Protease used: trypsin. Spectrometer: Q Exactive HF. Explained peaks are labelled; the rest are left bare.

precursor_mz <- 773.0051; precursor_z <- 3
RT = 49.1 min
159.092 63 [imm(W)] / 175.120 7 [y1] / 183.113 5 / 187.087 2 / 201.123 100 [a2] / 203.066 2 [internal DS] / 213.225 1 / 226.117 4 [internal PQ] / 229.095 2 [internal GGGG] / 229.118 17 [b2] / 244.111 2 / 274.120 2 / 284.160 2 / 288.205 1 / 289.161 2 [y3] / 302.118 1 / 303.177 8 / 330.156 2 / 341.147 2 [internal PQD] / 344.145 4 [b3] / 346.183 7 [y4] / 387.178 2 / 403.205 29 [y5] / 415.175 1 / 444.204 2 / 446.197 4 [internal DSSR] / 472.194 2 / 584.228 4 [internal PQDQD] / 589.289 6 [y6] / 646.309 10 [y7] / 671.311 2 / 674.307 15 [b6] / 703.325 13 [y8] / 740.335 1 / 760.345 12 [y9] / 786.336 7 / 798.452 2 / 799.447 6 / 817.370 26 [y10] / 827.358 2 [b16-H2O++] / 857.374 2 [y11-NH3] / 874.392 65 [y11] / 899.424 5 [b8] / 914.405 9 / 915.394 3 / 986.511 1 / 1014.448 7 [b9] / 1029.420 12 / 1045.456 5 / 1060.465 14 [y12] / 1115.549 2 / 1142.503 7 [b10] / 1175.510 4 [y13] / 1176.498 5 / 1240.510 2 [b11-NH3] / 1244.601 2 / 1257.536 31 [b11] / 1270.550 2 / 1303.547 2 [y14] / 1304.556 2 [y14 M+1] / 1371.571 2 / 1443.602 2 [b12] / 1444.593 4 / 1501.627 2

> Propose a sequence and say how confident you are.
DIDSSRPQDQDWGGGGGWGGGGR
Confidence in the match: near certain